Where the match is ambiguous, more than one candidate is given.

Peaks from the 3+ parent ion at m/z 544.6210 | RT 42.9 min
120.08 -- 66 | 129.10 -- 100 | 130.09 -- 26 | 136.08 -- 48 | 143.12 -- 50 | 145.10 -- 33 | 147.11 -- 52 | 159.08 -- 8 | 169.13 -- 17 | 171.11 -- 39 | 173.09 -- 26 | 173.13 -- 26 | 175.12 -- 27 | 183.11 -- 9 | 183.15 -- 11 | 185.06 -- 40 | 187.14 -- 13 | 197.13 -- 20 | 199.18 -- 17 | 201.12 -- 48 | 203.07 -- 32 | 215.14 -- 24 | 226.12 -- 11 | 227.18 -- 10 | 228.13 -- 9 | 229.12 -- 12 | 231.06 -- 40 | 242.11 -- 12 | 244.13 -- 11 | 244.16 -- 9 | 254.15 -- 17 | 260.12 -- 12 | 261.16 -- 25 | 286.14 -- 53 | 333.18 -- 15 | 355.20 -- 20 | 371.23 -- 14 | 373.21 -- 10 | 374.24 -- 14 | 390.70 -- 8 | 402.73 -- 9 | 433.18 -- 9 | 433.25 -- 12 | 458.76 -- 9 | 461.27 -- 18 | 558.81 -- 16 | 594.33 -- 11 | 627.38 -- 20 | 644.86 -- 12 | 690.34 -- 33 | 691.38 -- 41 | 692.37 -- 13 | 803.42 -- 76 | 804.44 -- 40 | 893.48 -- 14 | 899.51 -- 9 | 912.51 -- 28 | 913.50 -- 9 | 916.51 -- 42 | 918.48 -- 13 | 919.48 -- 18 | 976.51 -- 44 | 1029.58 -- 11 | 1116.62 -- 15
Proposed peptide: DDLTASLILNDKGEK - 99%
Modifications: none
Chemical formula: C69H118N18O27
Precursor mass error: -0.1 ppm
Cleavages seen: 11 of 14
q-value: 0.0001
Residues whose order the peaks leave open: N10-D11, G13-E14
Ions assigned:
  129.10 y1-H2O+
  130.09 y1-NH3+
  147.11 y1+
  203.07 a2+
  231.06 b2+
  242.11 int. TAS-H2O
  260.12 int. TAS
  333.18 y3+
  373.21 int. LTAS
  458.76 y8++
  461.27 y4+
  558.81 y10++
  594.33 y11++
  644.86 y12++
  690.34 y6+
  803.42 y7+
  916.51 y8+
  1029.58 y9+
  1116.62 y10+
Likely co-fragmented peptide: LGDIM(ox)GLLNK (2+, m/z 545.30): b2+ 171.11, y2+ 261.16, b3+ 286.14, y3+ 374.24, y6+ 691.38, y9+ 976.51

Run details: The origin of the sample is Arabidopsis thaliana. The study examines how Rubisco large subunit (RbcL) in Arabidopsis is processed at its N-terminus by chloroplast aminopeptidases (MetAP1C, AMPP2) and the acetyltransferase GNAT7. It asks how disrupting this pathway affects Rubisco assembly, stimulation and stability. This dataset is a quantitative proteome analysis related to AMPP2. Digestion of the proteins employed trypsin. The instrument in this experiment was Orbitrap Exploris 480; ions were fragmented by HCD.